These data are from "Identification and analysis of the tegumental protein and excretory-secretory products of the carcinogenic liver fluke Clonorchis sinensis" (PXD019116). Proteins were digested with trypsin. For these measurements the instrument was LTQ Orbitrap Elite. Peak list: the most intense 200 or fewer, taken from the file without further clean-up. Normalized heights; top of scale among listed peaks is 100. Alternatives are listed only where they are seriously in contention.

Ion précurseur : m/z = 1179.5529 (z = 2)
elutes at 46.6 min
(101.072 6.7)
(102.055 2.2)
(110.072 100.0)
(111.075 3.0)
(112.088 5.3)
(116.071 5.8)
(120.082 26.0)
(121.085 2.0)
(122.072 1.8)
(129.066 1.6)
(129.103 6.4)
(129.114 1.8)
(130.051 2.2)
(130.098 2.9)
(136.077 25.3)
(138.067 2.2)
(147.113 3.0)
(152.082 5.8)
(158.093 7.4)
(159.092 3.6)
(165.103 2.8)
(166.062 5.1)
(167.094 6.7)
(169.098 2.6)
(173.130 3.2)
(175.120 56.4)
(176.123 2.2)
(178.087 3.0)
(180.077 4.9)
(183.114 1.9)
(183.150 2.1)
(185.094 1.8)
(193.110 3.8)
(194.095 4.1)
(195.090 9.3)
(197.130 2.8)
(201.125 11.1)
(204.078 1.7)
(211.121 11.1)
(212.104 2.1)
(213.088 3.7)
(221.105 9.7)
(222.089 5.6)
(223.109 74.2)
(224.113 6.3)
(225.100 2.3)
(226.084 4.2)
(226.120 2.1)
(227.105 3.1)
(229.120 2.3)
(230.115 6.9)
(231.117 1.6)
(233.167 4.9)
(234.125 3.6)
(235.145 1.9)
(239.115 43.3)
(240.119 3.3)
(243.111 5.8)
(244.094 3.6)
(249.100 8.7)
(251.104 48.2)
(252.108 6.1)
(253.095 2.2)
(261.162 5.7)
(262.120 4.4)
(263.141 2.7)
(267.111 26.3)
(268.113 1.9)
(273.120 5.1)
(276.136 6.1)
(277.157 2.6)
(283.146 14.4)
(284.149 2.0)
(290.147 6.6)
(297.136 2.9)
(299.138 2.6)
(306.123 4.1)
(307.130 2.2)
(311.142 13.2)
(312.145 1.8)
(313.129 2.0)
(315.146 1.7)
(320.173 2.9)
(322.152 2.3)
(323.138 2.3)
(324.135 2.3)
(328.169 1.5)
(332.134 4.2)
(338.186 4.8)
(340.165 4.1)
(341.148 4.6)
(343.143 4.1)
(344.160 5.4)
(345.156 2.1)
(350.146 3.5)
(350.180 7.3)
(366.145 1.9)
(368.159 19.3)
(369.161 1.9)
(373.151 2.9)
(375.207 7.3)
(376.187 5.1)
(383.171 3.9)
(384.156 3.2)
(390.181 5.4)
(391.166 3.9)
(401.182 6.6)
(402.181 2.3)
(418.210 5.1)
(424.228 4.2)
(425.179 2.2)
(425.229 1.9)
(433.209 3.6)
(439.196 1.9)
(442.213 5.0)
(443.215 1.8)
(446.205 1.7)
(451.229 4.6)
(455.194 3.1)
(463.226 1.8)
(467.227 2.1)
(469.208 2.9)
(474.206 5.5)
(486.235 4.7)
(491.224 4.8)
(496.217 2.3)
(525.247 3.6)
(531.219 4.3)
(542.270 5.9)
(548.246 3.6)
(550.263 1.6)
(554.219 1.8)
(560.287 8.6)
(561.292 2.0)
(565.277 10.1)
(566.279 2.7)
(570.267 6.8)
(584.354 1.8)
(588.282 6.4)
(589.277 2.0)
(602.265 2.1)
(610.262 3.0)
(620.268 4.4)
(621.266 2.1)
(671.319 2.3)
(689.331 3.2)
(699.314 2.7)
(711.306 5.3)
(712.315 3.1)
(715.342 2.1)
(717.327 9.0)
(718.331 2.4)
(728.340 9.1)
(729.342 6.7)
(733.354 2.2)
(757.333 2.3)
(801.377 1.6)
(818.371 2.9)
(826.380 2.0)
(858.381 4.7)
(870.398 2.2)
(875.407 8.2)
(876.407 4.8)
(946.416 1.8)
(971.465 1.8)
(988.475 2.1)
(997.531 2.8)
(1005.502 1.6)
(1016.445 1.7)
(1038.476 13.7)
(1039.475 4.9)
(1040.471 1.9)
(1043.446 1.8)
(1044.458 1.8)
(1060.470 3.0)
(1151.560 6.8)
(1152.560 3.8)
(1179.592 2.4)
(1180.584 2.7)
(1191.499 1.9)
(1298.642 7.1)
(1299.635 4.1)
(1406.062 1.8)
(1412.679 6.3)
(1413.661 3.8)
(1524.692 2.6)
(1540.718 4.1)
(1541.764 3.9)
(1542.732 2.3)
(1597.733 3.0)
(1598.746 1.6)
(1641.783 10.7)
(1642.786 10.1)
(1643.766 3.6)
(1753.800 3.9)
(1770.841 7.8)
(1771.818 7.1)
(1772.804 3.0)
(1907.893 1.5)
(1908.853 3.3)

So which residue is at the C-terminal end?
The residue is arginine (R).

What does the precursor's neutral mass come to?
M = (m/z − 1.00728) × 2 = 2357.091 Da.

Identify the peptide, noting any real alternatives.
SYVTHETQNFIYFYFQDR
Estimated confidence: 99%

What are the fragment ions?
* 175.120 = y1
* 290.147 = y2
* 418.210 = y3
* 565.277 = y4
* 728.340 = y5
* 875.407 = y6
* 1038.476 = y7
* 1151.560 = y8
* 1298.642 = y9
* 1412.679 = y10
* 1540.718 = y11
* 1641.783 = y12
* 1770.841 = y13
* 1907.893 = y14
* 251.104 = b2
* 350.180 = b3
* 451.229 = b4
* 588.282 = b5
* 717.327 = b6
* 818.371 = b7
* 1060.470 = b9
* 158.093 = y1-NH3
* 273.120 = y2-NH3
* 401.182 = y3-NH3
* 548.246 = y4-NH3
* 711.306 = y5-NH3
* 858.381 = y6-NH3
* 1753.800 = y13-NH3
* 433.209 = b4-H2O
* 570.267 = b5-H2O
* 699.314 = b6-H2O
* 1043.446 = b9-NH3
* 733.354 = b12-H2O²⁺
* 223.109 = a2
* 560.287 = a5
* 689.331 = a6
* 173.130 = int(VT-CO)
* 183.114 = int(VT-H2O)
* 201.125 = int(VT)
* 211.121 = int(TH-CO)
* 212.104 = int(TQ-H2O)
* 221.105 = int(TH-H2O)
* 230.115 = int(TQ)
* 233.167 = int(FI-CO)
* 234.125 = int(NF-CO)
* 235.145 = int(YV-CO)
* 239.115 = int(TH)
* 243.111 = int(QN)
* 244.094 = int(QD)
* 249.100 = int(HE-H2O)
* 261.162 = int(FI)
* 262.120 = int(NF)
* 263.141 = int(YV)
* 267.111 = int(HE)
* 276.136 = int(FQ)
* 277.157 = int(IY)
* 283.146 = int(YF-CO)
* 311.142 = int(YF)
* 320.173 = int(VTH-H2O)
* 338.186 = int(VTH)
* 344.160 = int(TQN)
* 350.146 = int(THE-H2O)
* 368.159 = int(THE)
* 375.207 = int(NFI)
* 390.181 = int(QNF)
* 391.166 = int(FQD)
* 424.228 = int(FIY)
* 467.227 = int(VTHE)
* 469.208 = int(THET)
* 474.206 = int(YFY)
* 496.217 = int(HETQ)
* 101.072 = Imm-Q
* 102.055 = Imm-E
* 110.072 = Imm-H
* 112.088 = Imm-R-NH3
* 120.082 = Imm-F
* 129.114 = Imm-R
* 136.077 = Imm-Y
* 111.075 = Imm-H 13C
* 121.085 = Imm-F 13C
* 176.123 = y1 13C
* 224.113 = a2 13C
* 231.117 = int(TQ) 13C
* 240.119 = int(TH) 13C
* 252.108 = b2 13C
* 268.113 = int(HE) 13C
* 284.149 = int(YF-CO) 13C
* 312.145 = int(YF) 13C
* 369.161 = int(THE) 13C
* 425.229 = int(FIY) 13C
* 561.292 = a5 13C
* 566.279 = y4 13C
* 712.315 = y5-NH3 13C
* 718.331 = b6 13C
* 729.342 = y5 13C
* 876.407 = y6 13C
* 1039.475 = y7 13C
* 1040.471 = y7 13C2
* 1044.458 = b9-NH3 13C
* 1152.560 = y8 13C
* 1299.635 = y9 13C
* 1642.786 = y12 13C